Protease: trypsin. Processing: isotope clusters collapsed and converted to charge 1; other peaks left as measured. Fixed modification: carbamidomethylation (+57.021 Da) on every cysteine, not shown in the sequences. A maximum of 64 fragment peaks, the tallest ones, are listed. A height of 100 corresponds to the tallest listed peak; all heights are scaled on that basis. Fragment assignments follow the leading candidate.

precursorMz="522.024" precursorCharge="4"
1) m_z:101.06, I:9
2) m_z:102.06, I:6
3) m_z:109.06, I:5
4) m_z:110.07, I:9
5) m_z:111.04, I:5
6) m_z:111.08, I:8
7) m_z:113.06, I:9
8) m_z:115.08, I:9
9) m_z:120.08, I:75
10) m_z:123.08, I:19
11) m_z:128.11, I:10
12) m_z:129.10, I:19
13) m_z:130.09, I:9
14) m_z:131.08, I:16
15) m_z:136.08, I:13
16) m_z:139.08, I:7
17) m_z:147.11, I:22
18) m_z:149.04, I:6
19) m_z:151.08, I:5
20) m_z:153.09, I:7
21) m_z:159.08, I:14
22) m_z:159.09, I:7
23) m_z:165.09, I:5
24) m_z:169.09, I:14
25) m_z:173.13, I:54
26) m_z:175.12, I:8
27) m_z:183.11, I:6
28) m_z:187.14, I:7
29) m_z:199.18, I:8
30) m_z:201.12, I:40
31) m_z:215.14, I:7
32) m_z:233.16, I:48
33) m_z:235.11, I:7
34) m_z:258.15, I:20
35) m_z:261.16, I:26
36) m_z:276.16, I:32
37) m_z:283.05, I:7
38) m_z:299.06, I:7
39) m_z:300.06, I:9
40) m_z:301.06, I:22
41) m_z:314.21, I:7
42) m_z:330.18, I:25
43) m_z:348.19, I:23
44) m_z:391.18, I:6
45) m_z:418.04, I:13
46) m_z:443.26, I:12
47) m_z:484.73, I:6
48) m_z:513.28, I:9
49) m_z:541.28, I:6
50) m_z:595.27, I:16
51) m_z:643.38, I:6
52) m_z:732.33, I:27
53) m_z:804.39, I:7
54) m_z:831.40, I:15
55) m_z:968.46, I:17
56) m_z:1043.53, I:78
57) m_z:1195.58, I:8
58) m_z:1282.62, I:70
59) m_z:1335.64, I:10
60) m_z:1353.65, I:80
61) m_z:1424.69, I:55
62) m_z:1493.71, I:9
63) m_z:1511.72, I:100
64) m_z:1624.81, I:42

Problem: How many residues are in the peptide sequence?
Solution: 19 amino acid residues.

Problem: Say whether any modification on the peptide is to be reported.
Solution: None.

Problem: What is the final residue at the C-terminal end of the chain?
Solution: That is lysine (K).

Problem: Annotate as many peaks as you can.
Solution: y14 1511.72 | y12 1353.65 | imm. F 120.08 | y11 1282.62 | y13 1424.69 | int SL-CO 173.13 | a2 233.16 | y15 1624.81 | int SL 201.12 | y2 276.16 | y6 732.33 | b2 261.16 | b3-H2O 330.18 | b3 348.19 | y1 147.11 | y2-H2O 258.15 | y1-H2O 129.10 | y8 968.46 | y5 595.27 | int SA-CO 131.08 | y7 831.40 | int SA 159.08 | b4-H2O 443.26 | y12-H2O 1335.64 | y14-H2O 1493.71 | imm. H 110.07 | y1-NH3 130.09 | y10 1195.58 | y15-NH3++ 804.39 | int FS 235.11 | int SLL 314.21 | int SL-H2O 183.11 | b6-H2O 643.38 | y8++ 484.73 | y9++ 541.28 | y3 391.18 | imm. E 102.06

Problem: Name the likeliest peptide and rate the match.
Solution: LFSLLSAASNLHVHGFDEK
Probability: 99%

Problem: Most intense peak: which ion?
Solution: You are looking at y14 at m/z 1511.72, which corresponds to the last 14 residues (SAASNLHVHGFDEK), charge 1+.